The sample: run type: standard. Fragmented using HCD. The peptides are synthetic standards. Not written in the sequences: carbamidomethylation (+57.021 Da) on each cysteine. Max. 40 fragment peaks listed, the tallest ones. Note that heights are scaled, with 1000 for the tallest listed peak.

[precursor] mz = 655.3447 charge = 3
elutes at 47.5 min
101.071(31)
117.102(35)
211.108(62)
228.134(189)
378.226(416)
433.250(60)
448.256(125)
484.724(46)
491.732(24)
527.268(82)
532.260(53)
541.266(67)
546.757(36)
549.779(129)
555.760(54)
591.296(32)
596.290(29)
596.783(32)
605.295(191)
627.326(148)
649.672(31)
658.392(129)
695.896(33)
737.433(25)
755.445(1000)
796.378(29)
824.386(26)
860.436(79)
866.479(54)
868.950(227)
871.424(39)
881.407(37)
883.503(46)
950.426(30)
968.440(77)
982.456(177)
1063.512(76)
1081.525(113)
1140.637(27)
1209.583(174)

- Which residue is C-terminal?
  Lysine [K].

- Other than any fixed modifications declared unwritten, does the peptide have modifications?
  Nope.

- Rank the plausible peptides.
  * VQWCHLGSLQPPLPGFK	secure, 99%

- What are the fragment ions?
  101.071 [immonium Q], 211.108 [b2-17], 228.134 [b2], 378.226 [y7^2+], 448.256 [y4], 484.724 [b8^2+], 532.260 [b9-18^2+], 541.266 [b9^2+], 596.290 [b10-18^2+], 596.783 [b10-17^2+], 605.295 [b10^2+], 649.672 [precursor-17^3+], 658.392 [y6], 695.896 [y13^2+], 755.445 [y7], 824.386 [b6], 860.436 [y15-17^2+], 866.479 [y8-17], 868.950 [y15^2+], 881.407 [b7], 883.503 [y8], 950.426 [b8-18], 968.440 [b8], 1063.512 [b9-18], 1081.525 [b9], 1140.637 [y11], 1209.583 [b10]